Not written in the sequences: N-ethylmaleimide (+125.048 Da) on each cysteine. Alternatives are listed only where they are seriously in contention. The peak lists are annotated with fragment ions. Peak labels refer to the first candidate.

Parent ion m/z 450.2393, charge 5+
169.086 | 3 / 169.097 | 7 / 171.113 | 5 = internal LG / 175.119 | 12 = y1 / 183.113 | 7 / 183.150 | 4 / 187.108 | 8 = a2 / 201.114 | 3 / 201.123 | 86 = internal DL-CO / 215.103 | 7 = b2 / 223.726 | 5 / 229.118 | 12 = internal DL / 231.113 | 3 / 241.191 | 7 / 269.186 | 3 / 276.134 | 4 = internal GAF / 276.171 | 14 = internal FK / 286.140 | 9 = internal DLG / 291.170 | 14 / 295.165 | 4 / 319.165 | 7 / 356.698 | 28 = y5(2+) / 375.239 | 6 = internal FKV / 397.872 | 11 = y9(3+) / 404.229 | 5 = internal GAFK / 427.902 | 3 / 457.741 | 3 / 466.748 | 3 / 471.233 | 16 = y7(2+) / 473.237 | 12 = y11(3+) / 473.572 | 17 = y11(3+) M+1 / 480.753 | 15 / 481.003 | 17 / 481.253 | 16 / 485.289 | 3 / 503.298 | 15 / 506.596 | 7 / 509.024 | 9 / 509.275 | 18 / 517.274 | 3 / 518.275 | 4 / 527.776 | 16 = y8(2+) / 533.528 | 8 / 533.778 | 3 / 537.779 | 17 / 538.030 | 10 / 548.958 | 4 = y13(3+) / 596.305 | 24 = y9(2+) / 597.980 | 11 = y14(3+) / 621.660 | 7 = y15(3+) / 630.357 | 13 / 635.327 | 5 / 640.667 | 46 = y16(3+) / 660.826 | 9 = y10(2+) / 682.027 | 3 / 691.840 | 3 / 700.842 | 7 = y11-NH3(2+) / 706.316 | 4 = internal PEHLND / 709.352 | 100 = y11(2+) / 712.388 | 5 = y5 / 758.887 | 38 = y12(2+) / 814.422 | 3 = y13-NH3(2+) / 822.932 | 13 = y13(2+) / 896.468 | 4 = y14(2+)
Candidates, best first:
1) VDLGAFKVPEHLNDAYFRR (0.99)
Mods: none
Chemical formula: C103H155N29O28
Monoisotopic mass: 2246.1596 Da
Precursor mass error: +0.2 ppm
Backbone bonds with an ion: 13 of 18
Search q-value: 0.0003
Source protein: Large ribosomal subunit protein eL6 (RpL6, Q9V9W3)
Location: 171-189
Protein's organism: Drosophila melanogaster
Neutral mass: 2246.160 Da

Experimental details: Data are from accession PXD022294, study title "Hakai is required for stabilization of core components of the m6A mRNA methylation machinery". The sample originates from Drosophila melanogaster. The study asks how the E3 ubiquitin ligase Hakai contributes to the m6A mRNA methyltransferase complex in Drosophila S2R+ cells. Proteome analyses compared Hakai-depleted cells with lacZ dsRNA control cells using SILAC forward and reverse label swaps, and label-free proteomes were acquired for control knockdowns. Experimental condition: strain: S2R+; material: cells; genotype: control knockdown (lacZ dsRNA). Enzyme: trypsin. Fragmentation was carried out by HCD, with Q Exactive Plus as the instrument.